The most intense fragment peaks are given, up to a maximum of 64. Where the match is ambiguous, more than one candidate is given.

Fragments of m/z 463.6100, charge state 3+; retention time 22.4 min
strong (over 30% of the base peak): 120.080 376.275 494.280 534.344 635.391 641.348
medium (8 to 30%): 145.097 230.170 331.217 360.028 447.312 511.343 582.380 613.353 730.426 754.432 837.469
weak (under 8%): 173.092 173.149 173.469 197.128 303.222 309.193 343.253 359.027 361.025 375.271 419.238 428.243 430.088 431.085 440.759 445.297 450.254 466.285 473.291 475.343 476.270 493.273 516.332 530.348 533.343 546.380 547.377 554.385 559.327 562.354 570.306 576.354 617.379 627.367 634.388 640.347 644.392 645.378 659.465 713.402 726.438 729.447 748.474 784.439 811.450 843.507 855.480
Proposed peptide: [TMT6plex]-TYFITASK[TMT6plex] (confidence 99%)
Modified residues: a TMT 6/10/11-plex tag on the N-terminus and a TMT 6/10/11-plex tag on K8
Formula: C60[13C]8H107N11[15N]2O17
Theoretical neutral mass: 1387.8117 Da
Matched intensity: 72%
Bonds covered: 6 of 7
Source protein: Eukaryotic translation initiation factor 3 subunit I (TIF34, G0S9H3)
Location: 204-211
Species: Chaetomium thermophilum
Observed mass: 1387.808 Da
Order not fixed by the main ion series: A6-S7
Annotated peaks: 376.275 is y(1), 534.344 is y(3), 635.391 is y(4), 748.474 is y(5), 331.217 is b(1), 494.280 is b(2), 641.348 is b(3), 754.432 is b(4), 855.480 is b(5), 445.297 is y(2)-H2O, 516.332 is y(3)-H2O, 617.379 is y(4)-H2O, 309.193 is y(4)-H2O²⁺, 476.270 is b(2)-H2O, 837.469 is b(5)-H2O, 303.222 is a(1), 466.285 is a(2), 613.353 is a(3), 726.438 is a(4), 145.097 is internal TA-CO, 173.092 is internal TA, 120.080 is F immonium, 230.170 is cleaved tag

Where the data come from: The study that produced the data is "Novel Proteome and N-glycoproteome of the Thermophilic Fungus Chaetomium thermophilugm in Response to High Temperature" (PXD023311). Taxon: Thermochaetoides thermophila. Experimental condition: strain: CGMCC 3.17990; material: mycelium; medium: CCM medium; time: 3 days growth; temperature: 30, 50 and 55 °C mixed in one TMT set; fraction: 9. The protease here was trypsin. Note that the data were acquired on Q Exactive Plus with HCD fragmentation.